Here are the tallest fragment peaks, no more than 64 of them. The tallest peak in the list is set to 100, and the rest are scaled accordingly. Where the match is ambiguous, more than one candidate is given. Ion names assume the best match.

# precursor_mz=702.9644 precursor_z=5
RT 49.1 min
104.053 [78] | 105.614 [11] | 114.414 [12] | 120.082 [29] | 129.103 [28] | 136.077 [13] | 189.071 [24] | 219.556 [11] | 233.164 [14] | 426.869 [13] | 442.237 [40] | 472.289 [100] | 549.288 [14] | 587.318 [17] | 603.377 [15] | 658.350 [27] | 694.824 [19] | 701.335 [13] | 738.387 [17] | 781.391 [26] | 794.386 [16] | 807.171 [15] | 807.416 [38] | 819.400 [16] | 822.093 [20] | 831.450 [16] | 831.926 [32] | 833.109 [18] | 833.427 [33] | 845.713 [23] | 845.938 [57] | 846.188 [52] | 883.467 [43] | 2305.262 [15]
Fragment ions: y4 = 472.289 | y5 = 587.318 | y6 = 658.350 | y8 = 883.467 | y8++ = 442.237 | b2 = 189.071 | M immonium = 104.053 | F immonium = 120.082 | Y immonium = 136.077
Matches:
  MGVGQYFHKTPDDFIKEVLHIGDPQADPTVR (prob. 60%)

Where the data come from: Sample species: Acididesulfobacillus acetoxydans. Sample conditions: strain: DSM 29876; material: cells; medium: anoxic basal medium with glycerol and yeast extract; time: mid-exponential phase; treatment: nitrate as electron acceptor (20 mM nitrate). Proteins were proteolysed with trypsin. Mass spectrometer: Orbitrap Exploris 480. Fragmentation method: HCD.